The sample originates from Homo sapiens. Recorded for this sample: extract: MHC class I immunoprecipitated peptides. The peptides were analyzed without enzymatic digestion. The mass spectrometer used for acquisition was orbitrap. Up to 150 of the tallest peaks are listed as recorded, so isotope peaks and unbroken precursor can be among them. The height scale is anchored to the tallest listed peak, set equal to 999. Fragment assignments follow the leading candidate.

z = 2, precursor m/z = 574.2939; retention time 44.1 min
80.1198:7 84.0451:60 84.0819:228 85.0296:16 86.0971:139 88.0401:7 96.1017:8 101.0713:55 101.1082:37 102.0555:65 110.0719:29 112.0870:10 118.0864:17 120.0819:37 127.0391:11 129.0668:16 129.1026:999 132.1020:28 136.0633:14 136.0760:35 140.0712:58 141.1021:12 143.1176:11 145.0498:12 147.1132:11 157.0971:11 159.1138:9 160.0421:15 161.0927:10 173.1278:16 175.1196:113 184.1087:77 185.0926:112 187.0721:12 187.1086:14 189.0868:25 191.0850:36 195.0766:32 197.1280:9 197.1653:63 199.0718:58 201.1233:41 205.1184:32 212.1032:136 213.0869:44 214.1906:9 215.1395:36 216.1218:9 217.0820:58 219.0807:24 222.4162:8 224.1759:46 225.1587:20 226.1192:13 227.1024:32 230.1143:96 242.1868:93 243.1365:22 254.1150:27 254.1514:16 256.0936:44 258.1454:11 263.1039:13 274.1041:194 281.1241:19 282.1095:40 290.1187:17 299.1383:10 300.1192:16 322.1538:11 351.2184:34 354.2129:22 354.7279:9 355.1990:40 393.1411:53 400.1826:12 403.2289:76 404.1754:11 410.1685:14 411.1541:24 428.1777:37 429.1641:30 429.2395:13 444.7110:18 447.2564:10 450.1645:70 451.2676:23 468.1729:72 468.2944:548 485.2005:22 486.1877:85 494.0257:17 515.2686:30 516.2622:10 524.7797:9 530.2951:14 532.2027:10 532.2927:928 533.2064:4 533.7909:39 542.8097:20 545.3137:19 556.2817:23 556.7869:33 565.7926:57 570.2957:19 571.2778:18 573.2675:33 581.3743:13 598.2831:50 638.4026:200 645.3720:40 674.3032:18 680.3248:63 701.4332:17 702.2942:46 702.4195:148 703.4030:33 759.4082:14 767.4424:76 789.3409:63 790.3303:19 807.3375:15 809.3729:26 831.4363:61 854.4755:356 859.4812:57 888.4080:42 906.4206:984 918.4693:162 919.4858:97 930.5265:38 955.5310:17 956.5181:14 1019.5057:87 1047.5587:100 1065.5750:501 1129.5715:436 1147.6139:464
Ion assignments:
y1 +R	175.12
y2 +M[+15.9949]	322.15
y4 +PI	532.29
y5 +I	645.37
y7 +EG	831.44
y8 +S	918.47
y9 +T	1019.51
b2 +QT	230.11
y4-CH4SO	468.29
y4-NH3	515.27
y5-CH4SO	581.37
y7-CH4SO	767.44
y8-CH4SO	854.48
b2-H2O	212.10
b2-NH3	213.09
b3-H2O	299.14
b3-NH3	300.12
b4-H2O	428.18
b4-NH3	429.16
b5-H2O	485.20
b5-NH3	486.19
b6-H2O	598.28
a1	101.07
SEG-H2O internal	256.09
SEG internal	274.10
immonium E-H2O	84.05
immonium L/I	86.10
immonium E	102.06
immonium R-NH3	112.09
Proposed sequence: QTSEGIPIM[+15.9949]R (0.99)
Mods: oxidation on M9
Formula: C47H82N14O17S
Error: +2.6 ppm
Matched intensity: 34%
Cleavages seen: 7 of 9
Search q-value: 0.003
From protein: CD109 antigen (CD109, Q6YHK3)
Neutral mass: 1146.573 Da